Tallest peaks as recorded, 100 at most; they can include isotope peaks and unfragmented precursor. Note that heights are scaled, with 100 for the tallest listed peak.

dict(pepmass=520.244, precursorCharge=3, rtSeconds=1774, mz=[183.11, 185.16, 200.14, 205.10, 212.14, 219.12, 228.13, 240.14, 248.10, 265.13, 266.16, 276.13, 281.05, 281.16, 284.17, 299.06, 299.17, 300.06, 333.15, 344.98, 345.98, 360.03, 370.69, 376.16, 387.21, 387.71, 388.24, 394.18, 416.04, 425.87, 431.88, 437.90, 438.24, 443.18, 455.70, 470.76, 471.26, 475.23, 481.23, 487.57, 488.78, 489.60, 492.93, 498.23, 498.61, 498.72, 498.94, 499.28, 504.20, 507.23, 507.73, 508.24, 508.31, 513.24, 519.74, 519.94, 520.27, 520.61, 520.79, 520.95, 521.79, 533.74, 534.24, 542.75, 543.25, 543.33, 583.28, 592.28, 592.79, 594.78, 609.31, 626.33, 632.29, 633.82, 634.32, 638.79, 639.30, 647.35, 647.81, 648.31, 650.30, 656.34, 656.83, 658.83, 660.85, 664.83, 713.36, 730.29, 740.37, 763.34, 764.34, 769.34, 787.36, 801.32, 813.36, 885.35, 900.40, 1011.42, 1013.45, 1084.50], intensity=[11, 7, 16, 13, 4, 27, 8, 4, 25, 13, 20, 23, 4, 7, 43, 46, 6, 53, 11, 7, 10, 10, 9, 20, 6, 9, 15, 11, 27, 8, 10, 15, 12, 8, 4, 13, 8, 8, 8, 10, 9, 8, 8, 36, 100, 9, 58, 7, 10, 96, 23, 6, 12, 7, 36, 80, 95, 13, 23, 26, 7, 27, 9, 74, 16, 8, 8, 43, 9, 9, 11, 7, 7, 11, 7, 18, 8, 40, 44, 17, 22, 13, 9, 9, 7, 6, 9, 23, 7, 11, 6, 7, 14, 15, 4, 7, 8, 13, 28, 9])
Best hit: (+43.01)-GFQVAPEHHNDHK
Estimated probability: 99%
PTMs: carbamylation on the N-terminus
Elemental formula: C67H95N23O21
Calculated monoisotopic mass: 1557.7073 Da
Matched intensity: 33%
Cleavages seen: 8 of 12
From protein: Cytoplasmic aconitate hydratase (ACO1, P21399)
Taxon: Homo sapiens
Stretches of unproven order: G1-F2, P6-E7, N10-D11, H12-K13
Matched peaks:
248.10: b2
266.16: y2-H2O
284.17: y2
299.17: internal QVA
376.16: b3
394.18: y6^2+
475.23: b4
498.23: y8-H2O^2+
498.72: y8-H2O^2+ isotope
504.20: internal HHND
507.23: y8^2+
507.73: y8^2+ isotope
508.24: y8^2+ 2nd isotope
513.24: y4
533.74: y9-H2O^2+
534.24: y9-H2O^2+ isotope
542.75: y9^2+
543.25: y9^2+ isotope
583.28: y10-H2O^2+
592.28: y10^2+
592.79: y10^2+ isotope
632.29: y5-H2O
650.30: y5
730.29: internal PEHHND
769.34: y6-H2O
787.36: y6
1013.45: y8
1084.50: y9

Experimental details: Biological source: Homo sapiens. Experimental condition: run type: fraction series; material: cell lysate tryptic digest; method: 2D SCX-RP UHPLC-MS/MS, long gradients; fraction: SCX 100 mM salt step. enzyme=trypsin. Fragmentation | HCD.